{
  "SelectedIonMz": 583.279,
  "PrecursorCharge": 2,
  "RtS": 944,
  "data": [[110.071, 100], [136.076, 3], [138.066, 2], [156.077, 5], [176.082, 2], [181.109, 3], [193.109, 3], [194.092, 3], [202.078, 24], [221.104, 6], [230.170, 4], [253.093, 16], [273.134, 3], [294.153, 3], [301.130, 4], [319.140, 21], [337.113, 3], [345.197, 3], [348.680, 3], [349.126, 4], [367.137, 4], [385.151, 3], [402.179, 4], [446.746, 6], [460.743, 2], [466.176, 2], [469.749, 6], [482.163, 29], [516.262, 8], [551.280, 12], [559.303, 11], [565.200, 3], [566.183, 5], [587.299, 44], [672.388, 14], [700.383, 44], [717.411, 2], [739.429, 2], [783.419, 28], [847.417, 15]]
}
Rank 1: [TMT6plex]-DNGAIM[Oxidation]HY, probability 0.98
PTMs: a TMT 6/10/11-plex tag on the N-terminus and oxidation on M6 | Explained intensity: 69% | Bonds covered: 5 of 7 | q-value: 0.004 | Stretches of unproven order: N2-G3, H7-Y8
Labelled peaks:
mz,ion
110.07,immonium H
587.30,b4
700.38,b5
783.42,b6-CH4SO
319.14,y2
847.42,b6
672.39,a5
551.28,precursor-CH4SO++
559.30,a4
516.26,b3
301.13,y2-H2O
402.18,y3-CH4SO
230.17,intact tag
345.20,b1
136.08,immonium Y
466.18,y3

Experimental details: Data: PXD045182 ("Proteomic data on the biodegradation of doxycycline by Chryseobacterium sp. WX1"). Sampled organism(s): Chryseobacterium sp. P567. The sample: strain: WX1; material: cells; time: 24 h; medium: doxycycline degradation medium. Protein digestion was performed with trypsin. The measurements used Orbitrap Exploris 480 as the mass spectrometer and HCD for fragmentation.